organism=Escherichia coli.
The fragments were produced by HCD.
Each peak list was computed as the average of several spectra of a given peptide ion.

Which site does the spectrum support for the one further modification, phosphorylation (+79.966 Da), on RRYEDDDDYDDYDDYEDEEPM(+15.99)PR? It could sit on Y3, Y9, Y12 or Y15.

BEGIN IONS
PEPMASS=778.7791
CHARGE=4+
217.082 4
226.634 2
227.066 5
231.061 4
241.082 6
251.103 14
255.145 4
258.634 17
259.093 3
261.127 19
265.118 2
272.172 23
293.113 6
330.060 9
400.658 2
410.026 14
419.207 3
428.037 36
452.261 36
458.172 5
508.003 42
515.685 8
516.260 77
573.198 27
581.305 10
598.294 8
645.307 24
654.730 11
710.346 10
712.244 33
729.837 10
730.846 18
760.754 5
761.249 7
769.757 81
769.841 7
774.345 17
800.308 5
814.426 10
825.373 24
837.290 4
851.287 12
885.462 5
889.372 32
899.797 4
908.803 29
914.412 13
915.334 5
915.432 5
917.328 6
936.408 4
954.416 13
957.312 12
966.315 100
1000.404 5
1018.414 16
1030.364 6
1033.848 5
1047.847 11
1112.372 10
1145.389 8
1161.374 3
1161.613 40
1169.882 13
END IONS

Answer: Y3 (RRY(+79.97)EDDDDYDDYDDYEDEEPM(+15.99)PR). Judged by b7++ at 515.685, b8++ at 573.198 and b8 at 1145.389, the fit is to Y3 and not to Y9. The signal assigned to b8++ at 573.198, b10++ at 712.244 and b11++ at 769.757 is compatible with Y3 and not with Y12. Looking at b10++ at 712.244, b11++ at 769.757 and b14++ at 966.315, the match is with Y3, not with Y15.

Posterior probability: 99%
Fragment matches:
226.634	y4-CH4SO++
231.061	int(DD)
241.082	int(EE-H2O)
255.145	y2-NH3
258.634	y4++
259.093	int(EE)
265.118	int(YE-CO)
272.172	y2
293.113	int(YE)
400.658	b5++
419.207	y3
452.261	y4-CH4SO
458.172	b6++
515.685	b7++
516.260	y4
573.198	b8++
581.305	y5-CH4SO
645.307	y5
654.730	b9++
710.346	y6-CH4SO
712.244	b10++
760.754	b11-H2O++
761.249	b11-NH3++
769.757	b11++
774.345	y6
800.308	b5
825.373	y7-CH4SO
851.287	b12++
889.372	y7
899.797	b13-H2O++
908.803	b13++
915.334	b6
954.416	y8-CH4SO
957.312	b14-H2O++
966.315	b14++
1000.404	y8-H2O
1018.414	y8
1030.364	b7
1047.847	b15++
1112.372	b16++
1145.389	b8
1161.374	b17-NH3++
1169.882	b17++